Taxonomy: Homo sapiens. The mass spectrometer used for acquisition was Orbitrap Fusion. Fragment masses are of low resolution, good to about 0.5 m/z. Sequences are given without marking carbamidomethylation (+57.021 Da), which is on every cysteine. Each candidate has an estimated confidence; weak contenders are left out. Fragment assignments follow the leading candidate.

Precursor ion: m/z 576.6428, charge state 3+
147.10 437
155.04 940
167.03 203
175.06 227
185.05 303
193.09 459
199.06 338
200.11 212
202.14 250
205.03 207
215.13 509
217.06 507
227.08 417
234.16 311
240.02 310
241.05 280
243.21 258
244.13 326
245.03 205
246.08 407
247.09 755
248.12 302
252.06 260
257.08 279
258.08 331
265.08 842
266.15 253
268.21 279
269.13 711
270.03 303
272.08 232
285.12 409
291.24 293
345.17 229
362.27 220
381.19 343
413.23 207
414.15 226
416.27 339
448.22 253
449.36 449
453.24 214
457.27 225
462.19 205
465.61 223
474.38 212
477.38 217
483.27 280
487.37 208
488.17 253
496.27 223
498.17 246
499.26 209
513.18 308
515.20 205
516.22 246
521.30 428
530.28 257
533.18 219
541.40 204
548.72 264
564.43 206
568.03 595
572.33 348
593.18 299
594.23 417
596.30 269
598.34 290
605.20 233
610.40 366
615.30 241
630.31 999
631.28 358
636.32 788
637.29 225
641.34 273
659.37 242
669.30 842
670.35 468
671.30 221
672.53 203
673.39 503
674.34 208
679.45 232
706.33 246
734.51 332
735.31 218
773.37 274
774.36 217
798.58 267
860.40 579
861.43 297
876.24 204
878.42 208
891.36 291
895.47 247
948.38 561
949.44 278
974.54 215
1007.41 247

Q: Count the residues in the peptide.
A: Length: 14 residues.

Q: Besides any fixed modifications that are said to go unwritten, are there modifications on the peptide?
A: Yes, report a heavy SILAC label on K6, a heavy SILAC label on K13 and a heavy SILAC label on K14.

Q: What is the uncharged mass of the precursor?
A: 1726.907 Da = 3 × (m/z − 1.00728).

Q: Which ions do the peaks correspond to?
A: y(1) +K[Label:13C(6)15N(2)] at 155.04 | y(2) +K[Label:13C(6)15N(2)] at 291.24 | y(4) +TE at 521.30 | y(7) +DEI at 878.42 | y(8) +E at 1007.41 | y(9)^2+ +K[Label:13C(6)15N(2)] at 572.33 | y(10)^2+ +D at 630.31 | y(11)^2+ +V at 679.45 | b(2) +IE at 243.21 | b(8)^2+ at 483.27 | a(2) at 215.13 | b(4)-17 or y(11)^3+ at 453.24

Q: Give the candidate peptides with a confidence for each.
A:
- IEQVDK[Label:13C(6)15N(2)]EDEITEK[Label:13C(6)15N(2)]K[Label:13C(6)15N(2)], 99%

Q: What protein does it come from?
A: Nucleolar protein 58 (NOP58, Q9Y2X3), residues 445 to 458.

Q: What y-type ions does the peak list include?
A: y1, y2, y4, y7, y8, y9, y10 and y11.

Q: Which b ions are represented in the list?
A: b2 and b8.

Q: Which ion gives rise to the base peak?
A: At m/z 630.31: y(10)^2+, corresponding to the last 10 residues (DKEDEITEKK), charge 2+.